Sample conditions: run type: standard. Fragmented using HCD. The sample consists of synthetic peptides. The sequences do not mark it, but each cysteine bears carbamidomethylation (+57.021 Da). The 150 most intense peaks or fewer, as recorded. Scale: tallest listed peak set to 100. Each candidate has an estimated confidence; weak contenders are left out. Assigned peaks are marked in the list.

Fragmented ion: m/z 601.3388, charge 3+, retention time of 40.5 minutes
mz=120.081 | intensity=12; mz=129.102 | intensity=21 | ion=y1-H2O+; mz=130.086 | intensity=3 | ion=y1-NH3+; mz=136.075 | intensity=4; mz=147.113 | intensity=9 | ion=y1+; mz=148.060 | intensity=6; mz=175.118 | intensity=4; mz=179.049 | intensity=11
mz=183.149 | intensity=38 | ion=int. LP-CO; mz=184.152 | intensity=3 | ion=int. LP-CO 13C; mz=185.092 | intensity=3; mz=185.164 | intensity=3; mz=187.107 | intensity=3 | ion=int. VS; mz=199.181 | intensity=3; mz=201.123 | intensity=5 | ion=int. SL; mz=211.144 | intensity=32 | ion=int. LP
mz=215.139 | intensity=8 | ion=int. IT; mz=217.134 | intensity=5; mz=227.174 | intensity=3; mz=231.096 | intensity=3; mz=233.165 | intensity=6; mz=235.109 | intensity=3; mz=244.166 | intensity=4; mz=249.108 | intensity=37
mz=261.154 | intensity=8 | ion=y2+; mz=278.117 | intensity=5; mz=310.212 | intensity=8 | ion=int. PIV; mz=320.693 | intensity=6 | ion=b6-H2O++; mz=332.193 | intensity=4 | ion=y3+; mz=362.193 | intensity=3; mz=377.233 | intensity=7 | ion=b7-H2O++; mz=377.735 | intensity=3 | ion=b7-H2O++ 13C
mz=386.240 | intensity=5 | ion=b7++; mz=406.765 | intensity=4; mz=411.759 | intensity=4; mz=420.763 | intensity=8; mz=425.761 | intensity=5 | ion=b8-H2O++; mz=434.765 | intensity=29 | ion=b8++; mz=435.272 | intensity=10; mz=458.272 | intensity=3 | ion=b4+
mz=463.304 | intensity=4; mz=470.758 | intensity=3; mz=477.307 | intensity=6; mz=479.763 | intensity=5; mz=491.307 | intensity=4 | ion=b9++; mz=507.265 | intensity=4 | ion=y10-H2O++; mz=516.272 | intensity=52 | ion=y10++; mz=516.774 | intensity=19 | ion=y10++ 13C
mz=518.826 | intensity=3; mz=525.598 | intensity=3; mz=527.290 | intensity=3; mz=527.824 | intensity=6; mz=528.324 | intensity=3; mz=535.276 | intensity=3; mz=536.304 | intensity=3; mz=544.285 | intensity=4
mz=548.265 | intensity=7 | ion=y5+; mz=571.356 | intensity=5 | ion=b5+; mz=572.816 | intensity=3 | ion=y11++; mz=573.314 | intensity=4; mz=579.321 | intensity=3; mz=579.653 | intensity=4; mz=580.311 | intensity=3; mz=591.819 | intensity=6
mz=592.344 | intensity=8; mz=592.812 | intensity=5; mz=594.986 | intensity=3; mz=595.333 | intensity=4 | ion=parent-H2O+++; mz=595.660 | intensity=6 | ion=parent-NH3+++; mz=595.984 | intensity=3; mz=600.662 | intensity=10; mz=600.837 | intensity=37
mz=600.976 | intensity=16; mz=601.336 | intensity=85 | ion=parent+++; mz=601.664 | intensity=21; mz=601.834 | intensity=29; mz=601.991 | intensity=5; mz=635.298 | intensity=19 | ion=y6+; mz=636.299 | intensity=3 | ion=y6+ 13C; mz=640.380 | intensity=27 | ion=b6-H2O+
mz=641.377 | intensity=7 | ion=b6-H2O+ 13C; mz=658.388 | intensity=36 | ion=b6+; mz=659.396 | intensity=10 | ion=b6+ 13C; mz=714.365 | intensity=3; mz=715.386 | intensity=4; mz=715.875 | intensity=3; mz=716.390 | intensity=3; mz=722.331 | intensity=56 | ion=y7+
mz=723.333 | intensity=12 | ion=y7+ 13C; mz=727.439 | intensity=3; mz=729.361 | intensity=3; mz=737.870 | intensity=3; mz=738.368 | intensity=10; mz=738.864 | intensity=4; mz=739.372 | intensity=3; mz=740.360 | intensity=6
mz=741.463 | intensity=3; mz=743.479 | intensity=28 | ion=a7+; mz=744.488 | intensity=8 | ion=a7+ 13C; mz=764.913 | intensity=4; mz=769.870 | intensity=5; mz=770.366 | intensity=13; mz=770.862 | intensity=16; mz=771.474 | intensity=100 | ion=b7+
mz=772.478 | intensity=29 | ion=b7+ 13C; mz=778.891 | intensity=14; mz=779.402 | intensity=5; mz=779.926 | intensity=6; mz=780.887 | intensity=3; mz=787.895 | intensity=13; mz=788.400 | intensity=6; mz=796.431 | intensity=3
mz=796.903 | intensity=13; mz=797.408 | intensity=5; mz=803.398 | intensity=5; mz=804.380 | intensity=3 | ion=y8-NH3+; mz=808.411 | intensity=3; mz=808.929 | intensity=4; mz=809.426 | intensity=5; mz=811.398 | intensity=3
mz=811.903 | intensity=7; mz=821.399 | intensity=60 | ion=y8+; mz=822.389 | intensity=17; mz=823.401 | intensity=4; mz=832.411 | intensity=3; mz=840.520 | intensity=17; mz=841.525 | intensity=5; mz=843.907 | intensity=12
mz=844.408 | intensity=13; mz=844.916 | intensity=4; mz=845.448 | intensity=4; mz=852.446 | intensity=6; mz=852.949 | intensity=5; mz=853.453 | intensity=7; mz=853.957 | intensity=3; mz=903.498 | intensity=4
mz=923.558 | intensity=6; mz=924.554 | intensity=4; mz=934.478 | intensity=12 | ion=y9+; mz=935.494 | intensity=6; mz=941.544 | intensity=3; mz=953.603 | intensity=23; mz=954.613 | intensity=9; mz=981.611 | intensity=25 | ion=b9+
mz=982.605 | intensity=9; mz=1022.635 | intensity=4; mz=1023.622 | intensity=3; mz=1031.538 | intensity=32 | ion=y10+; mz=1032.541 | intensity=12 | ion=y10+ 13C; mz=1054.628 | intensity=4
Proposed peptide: RITSLSLPIVSSSEANK (high, 99%)
Modifications: none | Molecular formula: C77H136N22O27 | Calculated monoisotopic mass: 1800.9945 Da | Error: +0.0 ppm | Bonds covered: 12 of 16 | Residues whose order the peaks leave open: R1-S4, S13-E14